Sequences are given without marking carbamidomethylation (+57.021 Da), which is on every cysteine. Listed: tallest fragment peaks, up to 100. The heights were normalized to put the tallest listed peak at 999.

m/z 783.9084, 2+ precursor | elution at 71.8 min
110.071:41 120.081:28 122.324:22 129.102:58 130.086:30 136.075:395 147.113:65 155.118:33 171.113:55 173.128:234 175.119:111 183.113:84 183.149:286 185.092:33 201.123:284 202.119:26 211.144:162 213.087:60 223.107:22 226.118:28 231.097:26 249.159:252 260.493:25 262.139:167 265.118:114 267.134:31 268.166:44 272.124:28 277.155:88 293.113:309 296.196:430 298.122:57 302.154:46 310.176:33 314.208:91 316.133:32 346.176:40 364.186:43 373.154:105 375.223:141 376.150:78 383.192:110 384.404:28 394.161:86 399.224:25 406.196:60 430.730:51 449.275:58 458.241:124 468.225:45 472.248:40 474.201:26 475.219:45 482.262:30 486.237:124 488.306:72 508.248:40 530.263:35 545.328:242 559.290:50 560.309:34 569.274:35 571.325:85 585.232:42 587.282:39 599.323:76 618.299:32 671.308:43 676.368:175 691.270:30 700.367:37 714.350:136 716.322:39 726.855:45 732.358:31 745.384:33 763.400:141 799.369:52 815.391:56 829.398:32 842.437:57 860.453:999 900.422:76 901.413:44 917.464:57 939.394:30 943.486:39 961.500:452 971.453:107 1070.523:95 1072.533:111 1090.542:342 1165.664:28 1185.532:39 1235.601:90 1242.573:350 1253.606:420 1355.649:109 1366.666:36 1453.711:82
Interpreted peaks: 129.102 -> y1-H2O, 130.086 -> y1-NH3, 136.075 -> Imm-Y, 147.113 -> y1, 171.113 -> int GL, 173.128 -> a2, 183.113 -> b2-H2O, 185.092 -> int PS, 201.123 -> b2, 213.087 -> int ET-H2O, 231.097 -> int ET, 249.159 -> int IY-CO, 262.139 -> y2, 265.118 -> int YE-CO, 277.155 -> int IY, 293.113 -> int YE, 296.196 -> b3-H2O, 298.122 -> int PSM-H2O, 302.154 -> int MGL, 314.208 -> b3, 316.133 -> int PSM, 346.176 -> int SIY-H2O, 364.186 -> int SIY, 373.154 -> int PSMG, 375.223 -> y3, 376.150 -> int YET-H2O, 394.161 -> int YET, 399.224 -> int GLLD, 406.196 -> int IYE, 430.730 -> y8++, 472.248 -> y9-H2O++, 486.237 -> int PSMGL, 488.306 -> y4, 545.328 -> y5, 599.323 -> int PSMGLL, 618.299 -> y11-H2O++, 676.368 -> y6, 745.384 -> y7-H2O, 763.400 -> y7, 842.437 -> y8-H2O, 860.453 -> y8, 943.486 -> y9-H2O, 961.500 -> y9, 1072.533 -> y10-H2O, 1090.542 -> y10, 1235.601 -> y11-H2O, 1253.606 -> y11, 1453.711 -> y13
Ranking:
#1 LSIYETPSMGLLDK (secure, 99%)
Modified residues: none
Formula: C70H115N15O23S
Precursor mass error: +0.7 ppm
Source protein: Eukaryotic translation initiation factor 3 subunit B (EIF3B, P55884)
Taxon: Homo sapiens
Neutral mass: 1565.802 Da

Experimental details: The sample under study is from Homo sapiens. Recorded for this sample: clinical group: histologically normal; time: adult; material: B cells; extract: basic reversed-phase peptide fractionation; method: basic reversed-phase fractionation, LTQ Orbitrap Elite; fraction: 19. MS/MS fragmentation: HCD.